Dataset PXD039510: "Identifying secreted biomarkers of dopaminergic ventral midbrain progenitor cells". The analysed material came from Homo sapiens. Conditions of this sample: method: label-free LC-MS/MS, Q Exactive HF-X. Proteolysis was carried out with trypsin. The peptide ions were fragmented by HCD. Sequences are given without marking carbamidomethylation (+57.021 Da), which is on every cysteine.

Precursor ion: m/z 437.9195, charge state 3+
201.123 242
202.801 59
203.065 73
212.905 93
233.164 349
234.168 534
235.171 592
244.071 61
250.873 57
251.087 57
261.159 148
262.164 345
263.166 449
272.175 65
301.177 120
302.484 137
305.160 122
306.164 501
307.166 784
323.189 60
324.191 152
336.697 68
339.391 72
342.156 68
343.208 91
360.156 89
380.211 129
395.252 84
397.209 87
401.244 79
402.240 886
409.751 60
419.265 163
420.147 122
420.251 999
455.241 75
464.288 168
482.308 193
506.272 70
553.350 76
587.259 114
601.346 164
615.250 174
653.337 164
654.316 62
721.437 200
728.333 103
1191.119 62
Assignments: y2+ 272.175, y4+ 482.308, y5+ 553.350, y7+ 721.437, y8++ 409.751, b4+ 397.209, a2+ 201.123
Possible sequences:
1. LDAPPPPAAPLPR: 90%
PTMs: none
Chemical formula: C61H98N16O16
Monoisotopic mass: 1310.7347 Da
Precursor error: +1.5 ppm
Intensity explained: 10%
Cleavages seen: 6 of 12
Observed mass: 1310.737 Da